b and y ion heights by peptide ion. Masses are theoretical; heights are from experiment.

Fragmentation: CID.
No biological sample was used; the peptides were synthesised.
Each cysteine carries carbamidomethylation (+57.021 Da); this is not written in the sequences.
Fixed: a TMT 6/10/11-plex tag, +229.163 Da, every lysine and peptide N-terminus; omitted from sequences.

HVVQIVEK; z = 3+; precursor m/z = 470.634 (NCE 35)
283.187;200 b3++
302.697;1100 y3++
347.216;6299 b4++
359.239;700 y4++
367.229;200 b1
376.276;2500 y1
403.758;10000 b5++
423.268;1600 y5++
453.292;5200 b6++
466.298;200 b2
505.318;7402 y2
517.813;2400 b7++
522.337;100 y7++
565.366;1801 b3
604.387;3401 y3
693.424;1100 b4
717.471;900 y4
806.509;700 b5

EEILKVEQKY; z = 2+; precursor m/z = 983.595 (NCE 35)
359.213;700 b1
488.255;2500 b2
536.344;200 b5++
539.339;1300 y2
585.879;200 b6++
601.339;2100 b3
626.887;1100 y6++
650.400;1600 b7++
667.398;3101 y3
683.429;800 y7++
714.424;2700 b4
739.971;2500 y8++
796.440;3601 y4
804.492;3601 y9++
893.058;10000 b9++
895.509;4399 y5
1071.681;4800 b5
1170.750;3000 b6
1252.767;2400 y6
1299.792;4199 b7
1365.851;2200 y7
1427.851;1600 b8
1478.935;1100 y8
1607.977;500 y9

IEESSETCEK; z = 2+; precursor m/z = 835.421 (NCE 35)
343.254;4087 b1
376.276;5591 y1
448.223;215 y5++
472.297;6021 b2
491.739;323 y6++
505.318;2366 y2
601.339;7310 b3
664.298;860 y9++
665.349;2473 y3
688.371;3225 b4
766.397;7637 y4
775.404;3655 b5
895.439;2366 y5
904.446;5161 b6
982.471;3872 y6
1005.494;2366 b7
1069.503;10000 y7
1165.524;2043 b8
1198.546;7637 y8
1294.567;6665 b9
1327.589;8711 y9

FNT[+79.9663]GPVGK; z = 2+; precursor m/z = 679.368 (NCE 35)
376.276;1100 y1
377.239;800 b1
433.297;1801 y2
434.231;300 y6++
491.282;1000 b2
532.366;300 y3
686.440;10000 y5
729.317;200 b4
867.454;100 y6
925.438;600 b6
981.497;300 y7
982.460;400 b7

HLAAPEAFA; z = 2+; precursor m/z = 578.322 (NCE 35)
237.123;400 y2
424.745;1300 b6++
460.264;10000 b7++
480.313;200 b2
534.256;6602 y5
551.350;1300 b3
605.293;400 y6
622.387;4500 b4
848.483;400 b6
919.520;1400 b7

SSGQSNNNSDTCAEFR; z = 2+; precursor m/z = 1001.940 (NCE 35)
317.202;500 b1
322.187;700 y2
404.234;200 b2
451.230;100 y3
461.256;300 b3
522.267;100 y4
550.227;400 y9++
589.314;600 b4
676.346;100 b5
682.298;500 y5
707.786;200 y12++
783.345;10000 y6
790.389;1100 b6
843.842;200 y15++
898.372;800 y7
904.432;900 b7
985.404;1700 y8
1018.475;900 b8
1099.447;300 y9
1105.507;400 b9
1213.490;600 y10
1220.534;8398 b10
1321.582;600 b11
1327.533;400 y11
1414.565;800 y12
1481.612;500 b12
1552.650;100 b13
1599.645;700 y14
1681.692;800 b14
1686.677;800 y15
1828.760;400 b15

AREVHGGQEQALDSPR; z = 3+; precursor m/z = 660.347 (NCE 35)
272.172;200 y2
293.679;100 b3++
329.680;300 y6++
359.204;2700 y3
411.743;400 b5++
440.254;300 b6++
457.308;200 b2
468.764;400 b7++
474.231;300 y4
532.794;1000 b8++
586.351;300 b3
587.315;500 y5
597.315;1700 b9++
647.810;200 y12++
661.344;200 b10++
685.419;400 b4
697.345;1500 y13++
753.405;900 b12++
761.866;300 y14++
786.410;500 y7
810.918;10000 b13++
822.478;500 b5
854.434;500 b14++
879.500;100 b6
902.961;300 b15++
915.453;400 y8
936.521;200 b7
1043.512;100 y9
1100.533;200 y10
1157.555;500 y11

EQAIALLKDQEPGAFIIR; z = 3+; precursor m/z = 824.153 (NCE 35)
288.203;100 y2
359.213;800 b1
401.287;100 y3
487.271;900 b2
548.355;300 y4
558.308;1200 b3
573.301;100 y10++
619.393;200 y5
663.431;2100 b8++
671.393;1300 b4
676.414;300 y6
720.945;10000 b9++
742.430;1500 b5
751.930;1100 y11++
773.467;5698 y7
784.974;2200 b10++
808.472;1200 y12++
849.496;7002 b11++
855.514;1200 b6
865.014;800 y13++
898.022;200 b12++
900.533;1300 y14++
902.509;700 y8
926.533;500 b13++
957.075;800 y15++
962.051;1700 b14++
968.598;600 b7
992.593;1300 y16++
1030.568;3701 y9
1035.585;2800 b15++
1056.623;1801 y17++
1092.127;1500 b16++
1145.595;1000 y10
1148.669;1899 b17++
1502.853;300 y11
1697.984;100 b11

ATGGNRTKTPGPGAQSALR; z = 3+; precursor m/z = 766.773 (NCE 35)
301.207;700 b1
359.240;200 y3
393.725;400 b6++
400.225;200 y8++
402.255;400 b2
428.735;100 y9++
444.248;100 b7++
446.272;200 y4
459.276;200 b3
477.262;200 y10++
516.298;200 b4
574.331;200 y5
622.877;800 b8++
630.341;500 b5
645.368;200 y6
673.401;900 b9++
702.389;600 y7
706.415;500 y12++
721.928;200 b10++
750.438;400 b11++
756.938;300 y13++
786.442;300 b6
798.965;200 b12++
799.442;900 y8
827.475;600 b13++
834.989;400 y14++
856.464;600 y9
862.994;900 b14++
887.490;300 b7
892.010;300 y15++
920.521;400 y16++
927.023;1801 b15++
949.032;2300 y17++
953.516;4600 y10
970.539;1600 b16++
999.556;4500 y18++
1006.058;3999 b17++
1054.564;2500 y11
1062.600;10000 b18++
1345.795;300 b9
1411.822;200 y12
1512.870;200 y13